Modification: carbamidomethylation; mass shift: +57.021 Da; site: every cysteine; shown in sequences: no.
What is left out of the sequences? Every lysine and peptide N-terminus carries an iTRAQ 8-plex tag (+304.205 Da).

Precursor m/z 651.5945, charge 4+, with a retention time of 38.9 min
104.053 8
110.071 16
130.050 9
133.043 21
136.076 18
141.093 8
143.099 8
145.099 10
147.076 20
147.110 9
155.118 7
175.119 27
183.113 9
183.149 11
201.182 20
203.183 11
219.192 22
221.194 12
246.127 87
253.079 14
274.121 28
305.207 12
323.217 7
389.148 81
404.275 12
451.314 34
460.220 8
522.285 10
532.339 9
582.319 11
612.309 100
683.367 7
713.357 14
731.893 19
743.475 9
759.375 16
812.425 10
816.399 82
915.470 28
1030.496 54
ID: NYMVIDTPGLGDTEGERK [fairly high]
Mods: only the fixed ones
Theoretical neutral mass: 2602.3522 Da
Bond coverage: 6 of 17
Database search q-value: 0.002
Order not fixed by the main ion series: N1-Y2, I5-T7, G9-R17
Assignments: 104.053 = imm. M; 136.076 = imm. Y; 451.314 = y1; 582.319 = b2; 683.367 = y10(2+); 713.357 = b3; 731.893 = y11(2+); 812.425 = b4

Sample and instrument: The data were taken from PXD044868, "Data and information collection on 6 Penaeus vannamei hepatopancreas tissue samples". Taxonomy: Penaeus vannamei. The proteins were cleaved with trypsin. The experiment used Q Exactive HF as its mass spectrometer.